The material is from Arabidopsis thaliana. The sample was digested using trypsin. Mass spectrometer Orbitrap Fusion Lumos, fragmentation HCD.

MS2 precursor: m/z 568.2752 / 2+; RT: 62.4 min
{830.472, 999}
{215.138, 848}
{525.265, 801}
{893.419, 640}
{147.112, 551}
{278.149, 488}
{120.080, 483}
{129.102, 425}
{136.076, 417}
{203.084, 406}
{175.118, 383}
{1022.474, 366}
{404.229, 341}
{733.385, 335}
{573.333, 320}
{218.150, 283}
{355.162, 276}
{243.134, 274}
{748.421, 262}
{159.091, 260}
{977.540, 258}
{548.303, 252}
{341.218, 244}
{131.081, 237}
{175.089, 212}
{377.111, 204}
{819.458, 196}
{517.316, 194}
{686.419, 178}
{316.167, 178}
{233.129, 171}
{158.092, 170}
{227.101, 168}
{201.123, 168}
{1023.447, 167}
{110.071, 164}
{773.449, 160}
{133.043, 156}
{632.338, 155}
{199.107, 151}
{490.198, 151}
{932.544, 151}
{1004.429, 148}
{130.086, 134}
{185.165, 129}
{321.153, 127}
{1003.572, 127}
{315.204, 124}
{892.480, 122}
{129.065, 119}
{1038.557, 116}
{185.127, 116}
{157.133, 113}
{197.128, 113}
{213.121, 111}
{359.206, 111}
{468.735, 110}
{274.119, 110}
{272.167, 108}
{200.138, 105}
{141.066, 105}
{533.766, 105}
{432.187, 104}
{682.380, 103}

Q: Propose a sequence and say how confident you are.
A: IEC(cam)TDLWAK (near certain, 99%)

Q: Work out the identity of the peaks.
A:
| m/z | ion |
|---|---|
| 129.102 | y1-H2O |
| 130.086 | y1-NH3 |
| 133.043 | Imm-C(cam) |
| 147.112 | y1 |
| 159.091 | Imm-W |
| 200.138 | y2-H2O |
| 201.123 | y2-NH3 |
| 215.138 | a2 |
| 218.150 | y2 |
| 243.134 | b2 |
| 377.111 | internal-C(cam)TD |
| 404.229 | y3 |
| 490.198 | internal-C(cam)TDL |
| 517.316 | y4 |
| 632.338 | y5 |
| 733.385 | y6 |
| 893.419 | y7 |
| 1022.474 | y8 |

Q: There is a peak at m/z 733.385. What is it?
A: m/z 733.385 is due to y6, that is, the last 6 residues (TDLWAK), charge 1+.

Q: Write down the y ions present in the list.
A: y1, y2, y3, y4, y5, y6, y7 and y8.

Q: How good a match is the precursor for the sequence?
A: The error is -1.8 ppm relative to the theoretical m/z of 568.2762.

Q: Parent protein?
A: Probable starch synthase 4, chloroplastic/amyloplastic (SS4, Q0WVX5), residues 349 to 357 (other genes whose proteins hold it: 2).